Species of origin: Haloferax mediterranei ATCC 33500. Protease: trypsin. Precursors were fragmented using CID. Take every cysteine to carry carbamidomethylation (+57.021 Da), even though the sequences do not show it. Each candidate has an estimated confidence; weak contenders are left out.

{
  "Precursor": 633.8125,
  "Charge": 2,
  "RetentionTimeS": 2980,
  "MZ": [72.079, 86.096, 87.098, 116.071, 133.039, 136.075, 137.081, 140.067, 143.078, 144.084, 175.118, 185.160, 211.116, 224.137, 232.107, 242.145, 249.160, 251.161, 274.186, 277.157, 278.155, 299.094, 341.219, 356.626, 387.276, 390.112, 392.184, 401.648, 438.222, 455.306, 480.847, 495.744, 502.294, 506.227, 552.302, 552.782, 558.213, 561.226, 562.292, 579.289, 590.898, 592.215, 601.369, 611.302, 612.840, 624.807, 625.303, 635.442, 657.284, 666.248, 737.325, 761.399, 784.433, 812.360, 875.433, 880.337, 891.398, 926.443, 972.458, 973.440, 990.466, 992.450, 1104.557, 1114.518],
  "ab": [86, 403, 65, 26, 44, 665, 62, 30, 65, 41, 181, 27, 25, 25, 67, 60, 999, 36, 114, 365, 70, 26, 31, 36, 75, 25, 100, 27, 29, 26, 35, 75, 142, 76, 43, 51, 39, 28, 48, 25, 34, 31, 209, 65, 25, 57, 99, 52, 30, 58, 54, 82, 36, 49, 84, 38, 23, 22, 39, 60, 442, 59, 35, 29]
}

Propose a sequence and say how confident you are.
YIDNCVDIVR
Match confidence: 0.99

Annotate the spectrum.
72.08 immonium V; 86.10 immonium L/I; 87.10 immonium L/I isotope; 136.08 immonium Y; 175.12 y1; 249.16 a2; 274.19 y2; 277.16 b2; 387.28 y3; 392.18 b3; 438.22 y7++; 495.74 y8++; 502.29 y4; 506.23 b4; 601.37 y5; 624.81 precursor-H2O++; 625.30 precursor-NH3++; 666.25 b5; 761.40 y6; 875.43 y7; 880.34 b7; 972.46 y8-H2O; 973.44 y8-NH3; 990.47 y8

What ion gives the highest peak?
The peak at m/z 249.160 belongs to a2, i.e. the first 2 residues (YI), charge 1+, minus CO.

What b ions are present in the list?
b2, b3, b4, b5 and b7.